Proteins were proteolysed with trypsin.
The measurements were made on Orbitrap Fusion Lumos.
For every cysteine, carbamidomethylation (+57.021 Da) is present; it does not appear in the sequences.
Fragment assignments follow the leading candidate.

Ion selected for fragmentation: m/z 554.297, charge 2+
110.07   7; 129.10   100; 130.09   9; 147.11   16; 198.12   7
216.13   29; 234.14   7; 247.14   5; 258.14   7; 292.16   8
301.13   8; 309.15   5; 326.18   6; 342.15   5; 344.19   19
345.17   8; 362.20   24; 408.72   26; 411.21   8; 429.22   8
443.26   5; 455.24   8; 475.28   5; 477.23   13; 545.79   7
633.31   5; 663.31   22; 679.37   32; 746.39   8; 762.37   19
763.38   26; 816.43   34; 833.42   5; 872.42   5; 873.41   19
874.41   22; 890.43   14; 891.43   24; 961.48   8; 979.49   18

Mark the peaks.
110.07 → imm H
129.10 → y1-18
130.09 → y1-17
147.11 → y1
258.14 → y2-17
292.16 → b2
301.13 → YH internal
342.15 → HGF internal
344.19 → y3-18
345.17 → y3-17
362.20 → y3
408.72 → y7^2
411.21 → b3-18
429.22 → b3
455.24 → HGFI internal
475.28 → y4
545.79 → prec-17^2
633.31 → b5
679.37 → y6
746.39 → b6
816.43 → y7
833.42 → b7
961.48 → b8
979.49 → y8

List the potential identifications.
KYHGFISQK
Certainty: confident
Apparently also in the isolation window: SKQVWDQSK/2 at m/z 553.28, with b2 216.13, y2 234.14, b4 443.26, y4 477.23, y5 663.31, y6 762.37, b7 872.42, y7 890.43